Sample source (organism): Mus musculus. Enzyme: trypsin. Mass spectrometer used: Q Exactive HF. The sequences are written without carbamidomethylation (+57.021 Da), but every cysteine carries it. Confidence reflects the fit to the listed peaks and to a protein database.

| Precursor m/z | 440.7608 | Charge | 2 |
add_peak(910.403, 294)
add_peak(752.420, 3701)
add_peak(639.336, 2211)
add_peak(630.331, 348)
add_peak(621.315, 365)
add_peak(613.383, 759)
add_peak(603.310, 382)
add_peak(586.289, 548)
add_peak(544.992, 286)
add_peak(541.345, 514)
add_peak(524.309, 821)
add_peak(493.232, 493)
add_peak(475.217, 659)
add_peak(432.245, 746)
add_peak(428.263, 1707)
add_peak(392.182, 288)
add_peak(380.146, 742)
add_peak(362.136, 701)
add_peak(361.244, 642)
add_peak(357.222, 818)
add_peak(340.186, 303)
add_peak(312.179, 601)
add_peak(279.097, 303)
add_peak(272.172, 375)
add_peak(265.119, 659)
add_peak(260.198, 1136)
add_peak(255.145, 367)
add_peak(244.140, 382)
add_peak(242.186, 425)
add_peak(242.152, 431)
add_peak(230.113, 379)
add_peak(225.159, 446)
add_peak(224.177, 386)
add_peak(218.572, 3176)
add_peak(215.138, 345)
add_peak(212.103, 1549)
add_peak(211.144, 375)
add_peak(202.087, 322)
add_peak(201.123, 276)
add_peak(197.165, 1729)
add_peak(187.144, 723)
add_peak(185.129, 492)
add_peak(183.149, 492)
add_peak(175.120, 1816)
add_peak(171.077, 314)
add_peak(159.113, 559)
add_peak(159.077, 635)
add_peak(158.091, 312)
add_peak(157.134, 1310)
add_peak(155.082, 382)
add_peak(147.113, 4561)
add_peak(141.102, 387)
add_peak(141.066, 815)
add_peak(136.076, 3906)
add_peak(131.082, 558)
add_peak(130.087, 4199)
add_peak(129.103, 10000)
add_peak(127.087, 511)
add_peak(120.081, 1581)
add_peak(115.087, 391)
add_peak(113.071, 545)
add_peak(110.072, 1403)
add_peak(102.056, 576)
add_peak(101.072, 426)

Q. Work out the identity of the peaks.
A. y1 = 147.11; y2 = 260.20; y3 = 361.24; y4 = 524.31; y5 = 639.34; y6 = 752.42; b2 = 242.19; y1-H2O = 129.10; y1-NH3 = 130.09; b2-H2O = 224.18; b2-NH3 = 225.16; b3-NH3 = 340.19; b5-H2O = 603.31; precursor-NH3^2 = 432.25; internal N(deam)YT-H2O = 362.14; internal N(deam)YT = 380.15; internal LN(deam)Y = 392.18; internal LN(deam)YT = 493.23; Y immonium = 136.08

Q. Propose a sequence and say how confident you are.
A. KLN(deam)YTLK
Match probability: 99%

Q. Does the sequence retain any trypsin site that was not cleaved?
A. 1 skipped, after K1.

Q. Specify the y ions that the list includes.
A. y1, y2, y3, y4, y5 and y6.

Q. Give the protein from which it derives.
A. Aminopeptidase N (Anpep, P97449), residues 126 to 132.

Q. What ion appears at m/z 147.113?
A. Assignment for m/z 147.113: y1, i.e. the last residue (K), charge 1+.